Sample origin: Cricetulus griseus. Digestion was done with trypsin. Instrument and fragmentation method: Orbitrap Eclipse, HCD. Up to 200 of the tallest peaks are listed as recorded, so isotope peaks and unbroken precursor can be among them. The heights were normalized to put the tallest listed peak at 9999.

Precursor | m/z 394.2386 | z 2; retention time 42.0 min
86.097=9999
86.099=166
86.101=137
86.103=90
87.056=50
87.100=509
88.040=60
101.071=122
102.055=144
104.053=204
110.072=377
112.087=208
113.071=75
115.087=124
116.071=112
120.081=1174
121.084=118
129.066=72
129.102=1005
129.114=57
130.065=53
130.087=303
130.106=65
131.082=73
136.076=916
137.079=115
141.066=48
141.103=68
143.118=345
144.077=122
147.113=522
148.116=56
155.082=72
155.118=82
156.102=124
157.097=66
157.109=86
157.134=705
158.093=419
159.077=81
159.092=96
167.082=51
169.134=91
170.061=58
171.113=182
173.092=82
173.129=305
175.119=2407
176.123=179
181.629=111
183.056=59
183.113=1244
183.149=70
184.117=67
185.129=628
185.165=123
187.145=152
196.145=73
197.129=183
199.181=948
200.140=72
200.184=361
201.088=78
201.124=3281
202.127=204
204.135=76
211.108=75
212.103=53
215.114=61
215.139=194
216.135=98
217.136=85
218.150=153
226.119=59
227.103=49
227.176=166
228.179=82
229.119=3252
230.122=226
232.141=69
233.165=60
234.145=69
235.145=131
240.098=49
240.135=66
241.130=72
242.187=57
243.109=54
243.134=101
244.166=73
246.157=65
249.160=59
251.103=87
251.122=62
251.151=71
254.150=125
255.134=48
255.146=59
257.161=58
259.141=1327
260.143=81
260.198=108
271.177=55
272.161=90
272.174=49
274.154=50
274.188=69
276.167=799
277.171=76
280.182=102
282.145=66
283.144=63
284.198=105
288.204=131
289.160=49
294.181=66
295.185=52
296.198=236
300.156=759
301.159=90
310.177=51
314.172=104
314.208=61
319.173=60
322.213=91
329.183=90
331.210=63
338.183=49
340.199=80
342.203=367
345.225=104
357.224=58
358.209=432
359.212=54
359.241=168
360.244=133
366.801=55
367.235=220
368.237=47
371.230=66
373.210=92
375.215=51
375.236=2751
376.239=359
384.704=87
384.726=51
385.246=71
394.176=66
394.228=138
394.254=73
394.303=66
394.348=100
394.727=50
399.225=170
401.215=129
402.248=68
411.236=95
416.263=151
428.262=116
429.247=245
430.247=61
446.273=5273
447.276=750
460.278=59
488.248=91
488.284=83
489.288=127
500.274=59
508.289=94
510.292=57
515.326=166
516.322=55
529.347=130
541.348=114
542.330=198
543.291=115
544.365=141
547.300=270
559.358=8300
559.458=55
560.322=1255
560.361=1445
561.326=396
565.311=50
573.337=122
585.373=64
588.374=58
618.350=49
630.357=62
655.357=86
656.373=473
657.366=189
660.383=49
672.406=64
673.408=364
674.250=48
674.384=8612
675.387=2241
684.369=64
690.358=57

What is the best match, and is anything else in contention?
#1 IDLAVTR (high, 98%)

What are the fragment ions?
immonium L/I 86.097, immonium D 88.040, immonium R-NH3 112.087, immonium R 129.114, internal-AV-CO 143.118, y1-H2O 157.109, internal-LA-CO 157.134, y1-NH3 158.093, internal-AV 171.113, y1 175.119, y1 isotope 176.123, internal-LA 185.129, a2 201.124, a2 isotope 202.127, b2-H2O 211.108, b2 229.119, b2 isotope 230.122, internal-AVT-H2O 254.150, y2-NH3 259.141, y2-NH3 isotope 260.143, y5-H2O++ 271.177, internal-AVT 272.161, y2 276.167, y2 isotope 277.171, y5++ 280.182, internal-LAV 284.198, internal-DLA 300.156, internal-DLA isotope 301.159, a3 314.208, y6-NH3++ 329.183, b3 342.203, y3-H2O 357.224, y3-NH3 358.209, y3-NH3 isotope 359.212, y3 375.236, y3 isotope 376.239, internal-LAVT 385.246, internal-DLAV 399.225, y4-H2O 428.262, y4-NH3 429.247, y4-NH3 isotope 430.247, y4 446.273, y4 isotope 447.276, y5-H2O 541.348, y5-NH3 542.330, y5 559.358, y5 isotope 560.361, y6-H2O 656.373, y6 674.384, y6 isotope 675.387

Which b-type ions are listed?
b2 and b3.

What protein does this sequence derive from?
RNA-binding protein 28 (Rbm28, A0A3L7IIC6), residues 435 to 441; number of other genes with the same peptide: 3.

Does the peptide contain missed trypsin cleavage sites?
There are none.

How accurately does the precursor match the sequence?
The error is +3.4 ppm relative to the theoretical m/z of 394.2373.